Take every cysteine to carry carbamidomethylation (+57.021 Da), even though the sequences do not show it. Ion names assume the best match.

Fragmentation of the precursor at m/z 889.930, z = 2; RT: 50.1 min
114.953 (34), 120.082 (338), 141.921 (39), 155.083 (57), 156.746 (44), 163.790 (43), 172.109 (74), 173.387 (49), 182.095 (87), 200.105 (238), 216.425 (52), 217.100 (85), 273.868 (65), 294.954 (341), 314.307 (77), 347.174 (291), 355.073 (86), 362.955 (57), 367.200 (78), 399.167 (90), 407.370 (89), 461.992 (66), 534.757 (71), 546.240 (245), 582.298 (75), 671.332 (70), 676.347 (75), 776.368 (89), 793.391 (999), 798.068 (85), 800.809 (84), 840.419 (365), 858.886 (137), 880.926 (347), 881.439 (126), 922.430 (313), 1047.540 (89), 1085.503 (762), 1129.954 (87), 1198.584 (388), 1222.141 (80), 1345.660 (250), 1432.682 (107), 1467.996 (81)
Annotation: y3 = 367.200, y5 = 582.298, y7 = 793.391, y8 = 922.430, y9 = 1085.503, y10 = 1198.584, y11 = 1345.660, y12 = 1432.682, b2 = 200.105, b3 = 347.174, y7-NH3 = 776.368, b2-H2O = 182.095, b6-H2O = 676.347, a2 = 172.109, precursor-H2O^2+ = 880.926, Imm-F = 120.082
Peptide: QAFSFLYEPNSQGYK [very strong]
Mods: none
Elemental formula: C83H115N19O25
Theoretical neutral mass: 1777.8312 Da
Share of listed intensity explained: 62%
From protein: SURP and G-patch domain-containing protein 1 (SUGP1, Q8IWZ8)
Species: Homo sapiens
Observed mass: 1777.845 Da

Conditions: Species of origin: Homo sapiens. Fragmentation mode: HCD.